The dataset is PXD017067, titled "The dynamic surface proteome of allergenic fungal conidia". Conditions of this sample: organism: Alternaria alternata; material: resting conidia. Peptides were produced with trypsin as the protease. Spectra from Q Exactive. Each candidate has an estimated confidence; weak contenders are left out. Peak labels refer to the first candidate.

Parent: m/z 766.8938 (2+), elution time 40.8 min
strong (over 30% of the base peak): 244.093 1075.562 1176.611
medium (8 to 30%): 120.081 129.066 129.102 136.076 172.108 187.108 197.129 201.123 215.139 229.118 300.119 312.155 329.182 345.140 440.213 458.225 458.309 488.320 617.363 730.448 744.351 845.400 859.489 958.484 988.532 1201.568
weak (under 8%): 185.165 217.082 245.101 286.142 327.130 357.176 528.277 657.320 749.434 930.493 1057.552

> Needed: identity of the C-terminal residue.
That is threonine (T).

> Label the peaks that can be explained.
129.066 b2
197.129 int. LT-H2O
201.123 y2-H2O
215.139 int. LT
217.082 int. SE
229.118 int. DL
244.093 b3
286.142 int. GDL
329.182 a4
357.176 b4
440.213 b5-H2O
458.225 b5
488.320 y4
528.277 int. ELER
617.363 y5
730.448 y6
859.489 y7
988.532 y8
1057.552 y9-H2O
1075.562 y9
1176.611 y10
1201.568 b11

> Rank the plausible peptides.
AGDLTSEELERIVT
Chance of being right: 0.99

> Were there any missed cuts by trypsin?
1: after R11.